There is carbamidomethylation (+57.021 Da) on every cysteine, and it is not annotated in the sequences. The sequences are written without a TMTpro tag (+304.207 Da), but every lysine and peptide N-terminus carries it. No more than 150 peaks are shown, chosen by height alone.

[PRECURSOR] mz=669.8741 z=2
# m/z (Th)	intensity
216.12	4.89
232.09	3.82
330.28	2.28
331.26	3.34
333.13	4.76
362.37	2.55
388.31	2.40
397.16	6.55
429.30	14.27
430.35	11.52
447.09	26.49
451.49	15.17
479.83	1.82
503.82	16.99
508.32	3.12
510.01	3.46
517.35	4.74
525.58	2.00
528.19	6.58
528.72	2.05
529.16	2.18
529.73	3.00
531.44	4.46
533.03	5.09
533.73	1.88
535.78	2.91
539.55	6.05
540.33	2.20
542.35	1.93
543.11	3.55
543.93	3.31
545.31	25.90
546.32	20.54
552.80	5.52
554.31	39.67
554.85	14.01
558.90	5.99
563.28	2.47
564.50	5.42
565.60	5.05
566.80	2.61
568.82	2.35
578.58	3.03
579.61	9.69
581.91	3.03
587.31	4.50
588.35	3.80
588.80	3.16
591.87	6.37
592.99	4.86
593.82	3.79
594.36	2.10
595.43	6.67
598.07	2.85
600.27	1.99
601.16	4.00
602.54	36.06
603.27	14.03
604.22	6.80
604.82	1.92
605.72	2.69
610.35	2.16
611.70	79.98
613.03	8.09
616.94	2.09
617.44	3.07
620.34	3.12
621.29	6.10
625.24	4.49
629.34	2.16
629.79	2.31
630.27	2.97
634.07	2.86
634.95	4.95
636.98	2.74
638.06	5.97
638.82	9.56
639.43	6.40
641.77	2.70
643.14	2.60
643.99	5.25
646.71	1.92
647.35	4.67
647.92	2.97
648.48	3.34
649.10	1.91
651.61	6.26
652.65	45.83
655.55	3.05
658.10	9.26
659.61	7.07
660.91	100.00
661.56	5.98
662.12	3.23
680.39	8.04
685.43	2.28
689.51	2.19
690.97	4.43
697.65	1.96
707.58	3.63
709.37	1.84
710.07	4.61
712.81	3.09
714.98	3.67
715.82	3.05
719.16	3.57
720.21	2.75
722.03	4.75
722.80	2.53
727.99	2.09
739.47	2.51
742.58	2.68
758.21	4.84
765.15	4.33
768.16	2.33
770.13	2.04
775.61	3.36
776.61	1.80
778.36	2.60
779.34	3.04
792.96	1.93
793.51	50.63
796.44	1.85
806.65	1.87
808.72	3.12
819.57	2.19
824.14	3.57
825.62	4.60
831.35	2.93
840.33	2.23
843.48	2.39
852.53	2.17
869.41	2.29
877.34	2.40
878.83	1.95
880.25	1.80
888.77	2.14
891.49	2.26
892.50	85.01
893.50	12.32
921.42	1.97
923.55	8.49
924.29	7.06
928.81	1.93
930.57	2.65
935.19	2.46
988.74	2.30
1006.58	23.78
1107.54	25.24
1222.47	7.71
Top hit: PMFIVNTNV (0.99)
Calculated monoisotopic mass: 1337.7338 Da; Precursor mass error: -0.1 ppm; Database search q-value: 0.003; Precursor neutral mass: 1337.734 Da; Termini: one end was not made by the enzyme; Order not fixed by the main ion series: P1-F3, N8-V9
Peak labels:
y2	232.09
y3	333.13
y4-H2O	429.30
y4	447.09
y5	546.32
p-H2O(2+)	660.91
b3	680.39
b4	793.51
b5	892.50
b5 13C	893.50
b6	1006.58
b7	1107.54

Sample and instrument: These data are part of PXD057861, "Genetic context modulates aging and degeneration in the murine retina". The sample under study is from Mus musculus. Sample conditions: material: retina; mixed conditions: nine mouse strains at 4, 12 and 18 months, both sexes, plus pooled carrier channel. The digesting enzyme was trypsin. Fragment spectra were generated by CID and measured on Orbitrap Eclipse. Fragments were measured at unit resolution, so match them within 0.5 m/z.